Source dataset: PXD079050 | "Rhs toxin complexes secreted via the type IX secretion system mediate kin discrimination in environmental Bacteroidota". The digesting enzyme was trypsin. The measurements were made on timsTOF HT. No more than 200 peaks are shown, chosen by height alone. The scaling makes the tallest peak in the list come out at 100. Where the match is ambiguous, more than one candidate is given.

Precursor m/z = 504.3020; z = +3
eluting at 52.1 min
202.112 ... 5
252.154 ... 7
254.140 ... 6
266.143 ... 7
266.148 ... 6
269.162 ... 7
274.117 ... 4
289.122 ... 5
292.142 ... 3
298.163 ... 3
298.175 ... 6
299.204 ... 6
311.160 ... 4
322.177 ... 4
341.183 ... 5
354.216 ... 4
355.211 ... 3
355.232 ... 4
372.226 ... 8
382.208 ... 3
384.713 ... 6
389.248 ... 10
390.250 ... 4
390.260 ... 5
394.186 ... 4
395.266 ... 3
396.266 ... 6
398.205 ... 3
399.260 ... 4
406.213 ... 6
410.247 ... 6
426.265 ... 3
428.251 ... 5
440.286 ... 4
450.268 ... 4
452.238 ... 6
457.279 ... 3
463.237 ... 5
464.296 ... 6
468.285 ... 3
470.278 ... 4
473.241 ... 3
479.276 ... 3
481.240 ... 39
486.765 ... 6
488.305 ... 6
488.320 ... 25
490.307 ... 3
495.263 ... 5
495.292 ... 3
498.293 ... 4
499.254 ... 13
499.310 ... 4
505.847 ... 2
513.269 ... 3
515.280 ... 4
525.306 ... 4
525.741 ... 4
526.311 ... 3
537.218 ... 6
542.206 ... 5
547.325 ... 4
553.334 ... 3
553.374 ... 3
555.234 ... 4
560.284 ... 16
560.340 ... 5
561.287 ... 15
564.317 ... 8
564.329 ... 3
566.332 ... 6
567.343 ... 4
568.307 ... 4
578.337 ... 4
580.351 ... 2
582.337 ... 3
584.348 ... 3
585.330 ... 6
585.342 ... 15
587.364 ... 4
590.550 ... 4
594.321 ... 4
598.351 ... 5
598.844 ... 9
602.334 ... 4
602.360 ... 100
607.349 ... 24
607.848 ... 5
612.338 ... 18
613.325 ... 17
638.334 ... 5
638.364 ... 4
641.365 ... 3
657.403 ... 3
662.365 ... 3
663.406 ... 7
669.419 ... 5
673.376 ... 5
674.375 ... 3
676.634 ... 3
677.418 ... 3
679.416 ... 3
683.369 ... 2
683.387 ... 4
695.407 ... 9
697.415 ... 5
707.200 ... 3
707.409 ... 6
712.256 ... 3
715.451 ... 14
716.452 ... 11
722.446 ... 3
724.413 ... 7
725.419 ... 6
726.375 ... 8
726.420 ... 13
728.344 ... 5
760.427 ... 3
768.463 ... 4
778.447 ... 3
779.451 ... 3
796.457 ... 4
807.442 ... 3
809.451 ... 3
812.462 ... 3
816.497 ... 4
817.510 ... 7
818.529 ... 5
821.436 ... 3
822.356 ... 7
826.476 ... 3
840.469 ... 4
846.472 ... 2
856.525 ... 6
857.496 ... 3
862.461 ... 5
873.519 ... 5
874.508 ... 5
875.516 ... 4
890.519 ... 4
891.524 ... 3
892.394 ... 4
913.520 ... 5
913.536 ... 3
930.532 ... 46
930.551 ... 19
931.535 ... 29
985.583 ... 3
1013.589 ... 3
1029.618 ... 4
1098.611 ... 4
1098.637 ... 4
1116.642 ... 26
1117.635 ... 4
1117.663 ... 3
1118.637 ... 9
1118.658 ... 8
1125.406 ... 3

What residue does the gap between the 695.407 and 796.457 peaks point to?
The spacing comes out at 101.050. That corresponds to threonine (T), residue mass 101.048.

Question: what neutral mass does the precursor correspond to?
1509.884 Da. Working: subtract the proton mass 1.00728 from the m/z, then multiply by 3.

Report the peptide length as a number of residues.
15 residues long.

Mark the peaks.
602.360 (y5); 930.532 (y9); 931.535 (y9 iso1); 1116.642 (y11); 488.320 (y4); 607.349 (y12^2); 715.451 (y6); 499.254 (int PSVGGT); 716.452 (y6 iso1); 389.248 (y3); 598.844 (y12-NH3^2); 695.407 (b8); 372.226 (y3-NH3); 464.296 (b5-H2O); 585.330 (y5-NH3); 298.175 (int IPS); 428.251 (y8-H2O^2); 913.520 (y9-NH3); 341.183 (int PSVG); 598.351 (y12-H2O^2); 873.519 (y8); 607.848 (y12^2 iso1); 1029.618 (y10); 1098.611 (y11-H2O); 816.497 (y7); 440.286 (int INVL); 768.463 (a9); 796.457 (b9); 390.250 (y3 iso1); 498.293 (parent-H2O^3); 584.348 (y5-H2O); 395.266 (b4); 398.205 (int PSVGG); 778.447 (b9-H2O)

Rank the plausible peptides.
LAIPSVGGTINVLTR - high, 99%

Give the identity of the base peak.
m/z 602.360 is y5: the last 5 residues (NVLTR), charge 1+.